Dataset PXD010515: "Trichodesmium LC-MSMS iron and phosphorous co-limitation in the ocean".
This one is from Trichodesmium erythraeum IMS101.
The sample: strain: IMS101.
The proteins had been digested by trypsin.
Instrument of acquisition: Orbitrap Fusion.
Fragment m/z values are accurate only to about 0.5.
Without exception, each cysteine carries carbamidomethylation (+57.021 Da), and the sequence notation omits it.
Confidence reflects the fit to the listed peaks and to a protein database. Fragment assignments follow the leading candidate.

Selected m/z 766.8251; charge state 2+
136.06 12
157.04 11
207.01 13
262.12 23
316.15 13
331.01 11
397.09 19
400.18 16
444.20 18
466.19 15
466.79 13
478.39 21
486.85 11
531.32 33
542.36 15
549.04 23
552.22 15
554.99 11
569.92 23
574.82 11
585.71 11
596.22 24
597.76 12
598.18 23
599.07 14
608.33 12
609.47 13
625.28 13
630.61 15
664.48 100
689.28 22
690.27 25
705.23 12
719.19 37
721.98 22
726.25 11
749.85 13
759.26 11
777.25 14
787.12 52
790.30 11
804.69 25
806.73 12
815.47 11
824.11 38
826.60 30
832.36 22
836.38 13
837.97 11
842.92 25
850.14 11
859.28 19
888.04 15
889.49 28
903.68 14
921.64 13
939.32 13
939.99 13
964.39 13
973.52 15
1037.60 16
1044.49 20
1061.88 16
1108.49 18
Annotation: y5 (531.32), b3 (262.12), y7 (689.28), y4 (444.20), y11 (1108.49), y8 (836.38), Imm-Y (136.06), y11++ (554.99)
Peptide matches:
  GFGYANSM[+15.9949]GTSPDGR: high, 99%
Modified residues: oxidation on M8; Elemental formula: C63H93N19O24S; Theoretical neutral mass: 1531.6362 Da; Matched intensity: 12%; Bonds covered: 6 of 14; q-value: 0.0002; Protein: SMP-30/Gluconolaconase/LRE-like region (Tery_1771, Q114P3); Stretches of unproven order: G1-G3, A5-S7, G9-T10, P12-R15